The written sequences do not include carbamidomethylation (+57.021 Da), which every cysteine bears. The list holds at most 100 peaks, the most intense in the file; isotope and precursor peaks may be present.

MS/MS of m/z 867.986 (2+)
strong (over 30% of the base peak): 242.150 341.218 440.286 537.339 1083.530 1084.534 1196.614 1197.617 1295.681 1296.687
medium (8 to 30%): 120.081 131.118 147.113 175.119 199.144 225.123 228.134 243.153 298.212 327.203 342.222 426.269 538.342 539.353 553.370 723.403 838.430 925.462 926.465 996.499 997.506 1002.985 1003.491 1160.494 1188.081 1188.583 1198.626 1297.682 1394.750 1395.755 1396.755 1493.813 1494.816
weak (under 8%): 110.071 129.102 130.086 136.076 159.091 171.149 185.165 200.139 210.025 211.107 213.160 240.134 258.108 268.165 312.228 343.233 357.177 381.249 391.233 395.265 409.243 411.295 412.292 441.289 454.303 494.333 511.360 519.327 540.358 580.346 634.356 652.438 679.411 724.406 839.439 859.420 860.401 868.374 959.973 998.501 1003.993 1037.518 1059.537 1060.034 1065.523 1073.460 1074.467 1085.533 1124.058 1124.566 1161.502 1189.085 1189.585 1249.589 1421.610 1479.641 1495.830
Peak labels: y1-H2O 129.102; y1-NH3 130.086; y1 147.113; int(VV-CO) 171.149; int(VL-CO) 185.165; int(VV) 199.144; int(QV-CO) 200.139; int(VL) 213.160; b2-NH3 225.123; int(QV) 228.134; b2 242.150; b2 iso1 243.153; int(VVV) 298.212; int(VVL) 312.228; int(QVV) 327.203; b3 341.218; b3 iso1 342.222; y3 343.233; int(PPPV) 391.233; int(VVVL) 411.295; a4 412.292; int(QVVV) 426.269; b4 440.286; b4 iso1 441.289; a5 511.360; y5 537.339; y5 iso1 538.342; b5 539.353; b5 iso1 540.358; y6-H2O 634.356; b6 652.438; y7 723.403; y7 iso1 724.406; y8 838.430; y8 iso1 839.439; y9 925.462; y9 iso1 926.465; y10 996.499; y10 iso1 997.506; y10 iso2 998.501; y11-H2O 1065.523; y11 1083.530; y11 iso1 1084.534; y11 iso2 1085.533; y12 1196.614; y12 iso1 1197.617; y12 iso2 1198.626; b13 1295.681; b13 iso1 1296.687; b13 iso2 1297.682; y14 1394.750; y14 iso1 1395.755; y14 iso2 1396.755; y15 1493.813; y15 iso1 1494.816; y15 iso2 1495.830
Shortlist:
* IQVVVLSASDAS[Formyl]PPPVK, 0.90
Monoisotopic mass: 1733.9564 Da
Explained intensity: 81%
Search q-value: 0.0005
Species: Homo sapiens
Observed mass: 1733.957 Da

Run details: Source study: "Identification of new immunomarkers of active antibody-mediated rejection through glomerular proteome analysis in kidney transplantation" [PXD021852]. The sample analysed here came from Homo sapiens. Digestion enzyme: trypsin. The spectra were recorded on Orbitrap Fusion Lumos.